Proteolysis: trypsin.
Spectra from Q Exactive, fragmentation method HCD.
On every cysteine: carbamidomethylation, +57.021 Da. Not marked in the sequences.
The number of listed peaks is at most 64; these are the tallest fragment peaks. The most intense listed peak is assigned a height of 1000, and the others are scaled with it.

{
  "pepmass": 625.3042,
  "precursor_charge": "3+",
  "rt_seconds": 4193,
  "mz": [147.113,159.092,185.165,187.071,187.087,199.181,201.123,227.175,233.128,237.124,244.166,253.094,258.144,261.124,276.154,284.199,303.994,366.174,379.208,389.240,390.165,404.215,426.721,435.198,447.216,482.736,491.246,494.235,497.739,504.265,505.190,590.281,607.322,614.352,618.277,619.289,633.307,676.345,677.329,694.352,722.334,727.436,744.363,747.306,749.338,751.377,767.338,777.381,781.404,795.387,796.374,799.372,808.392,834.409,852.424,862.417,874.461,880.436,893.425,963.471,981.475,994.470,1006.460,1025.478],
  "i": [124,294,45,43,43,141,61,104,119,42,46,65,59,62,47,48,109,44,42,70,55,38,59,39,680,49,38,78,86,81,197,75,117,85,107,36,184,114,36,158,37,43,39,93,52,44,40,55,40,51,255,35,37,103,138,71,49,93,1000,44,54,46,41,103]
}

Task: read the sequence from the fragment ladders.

Precursor (3+) at m/z 625.3042: neutral mass 1872.891 Da.

Reading the y ions from the C-terminus, with water plus a proton (19.018) as the start:
y1 147.113: +128.095 = K
y2 276.154: +129.041 = E
y3 389.240: +113.086 = L/I
y4 504.265: +115.025 = D
y5 633.307: +129.042 = E
y6 796.374: +163.067 = Y
y7 893.425: +97.051 = P
y8 994.470: +101.045 = T
Last y -> MH+ (whole peptide): 879.43 = a gap (residues unknown)

Take a proton (1.007) as the start and read the b series from the N-terminus:
b 379.208: +378.201 = a gap (residues unknown)
b 494.235: +115.027 = D
b 607.322: +113.087 = L/I
b 694.352: +87.030 = S
b 880.436: +186.084 = W
b 981.475: +101.039 = T

The steps fix [378.201]DLSWTPYEDLEK, where a mass stands for residues that they leave open. Any L could be I.

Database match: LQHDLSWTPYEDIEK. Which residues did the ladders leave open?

LQH weighs 378.202, for the gap of 378.201.
Peptide mass: 1872.889 Da (calculated).

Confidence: 0.99
Peak labels: 147.11 y1 | 276.15 y2 | 389.24 y3 | 504.27 y4 | 633.31 y5 | 796.37 y6 | 893.43 y7 | 447.22 y7^2 | 994.47 y8 | 497.74 y8^2 | 379.21 b3 | 494.24 b4 | 607.32 b5 | 694.35 b6 | 880.44 b7 | 981.48 b8 | 491.25 b8^2 | 258.14 y2-H2O | 676.35 b6-H2O | 677.33 b6-NH3 | 862.42 b7-H2O | 963.47 b8-H2O | 482.74 b8-NH3^2 | 201.12 int. LS | 233.13 int. PY-CO | 253.09 int. HD | 261.12 int. PY | 366.17 int. HDL | 390.17 int. PYE | 505.19 int. PYED | 618.28 int. PYEDI | 159.09 W immonium